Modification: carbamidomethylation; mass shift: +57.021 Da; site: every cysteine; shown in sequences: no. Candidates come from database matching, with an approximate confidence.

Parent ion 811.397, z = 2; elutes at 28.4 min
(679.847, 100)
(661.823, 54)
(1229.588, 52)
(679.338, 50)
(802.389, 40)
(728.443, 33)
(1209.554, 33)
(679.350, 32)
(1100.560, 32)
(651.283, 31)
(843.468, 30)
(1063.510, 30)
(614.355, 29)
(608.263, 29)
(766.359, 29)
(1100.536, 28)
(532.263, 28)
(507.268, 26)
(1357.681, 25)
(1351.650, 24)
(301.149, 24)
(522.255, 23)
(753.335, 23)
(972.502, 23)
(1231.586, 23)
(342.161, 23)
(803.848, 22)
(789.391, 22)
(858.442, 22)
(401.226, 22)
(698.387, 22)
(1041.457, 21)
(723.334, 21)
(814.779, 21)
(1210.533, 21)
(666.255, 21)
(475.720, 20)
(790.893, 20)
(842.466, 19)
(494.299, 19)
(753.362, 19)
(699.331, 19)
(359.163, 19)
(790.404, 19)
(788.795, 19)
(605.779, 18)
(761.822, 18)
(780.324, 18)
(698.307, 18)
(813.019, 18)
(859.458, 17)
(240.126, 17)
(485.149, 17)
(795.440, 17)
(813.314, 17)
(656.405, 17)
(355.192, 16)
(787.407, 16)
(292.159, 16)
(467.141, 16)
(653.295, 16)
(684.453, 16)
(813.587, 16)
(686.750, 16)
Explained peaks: 1229.59 = y10; 802.39 = p-H2O++; 679.35 = y11++; 1100.56 = y9; 651.28 = b5; 614.36 = y5; 1357.68 = y11; 522.26 = b4; 842.47 = y7; 780.32 = b6
Proposed sequence: TYKEEEDLTLQPR (prob. 0.75); else something else (prob. 0.25)

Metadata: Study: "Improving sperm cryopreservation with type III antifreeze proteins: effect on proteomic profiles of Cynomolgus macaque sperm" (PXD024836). Proteolysis was carried out with trypsin. MS instrument: timsTOF Pro.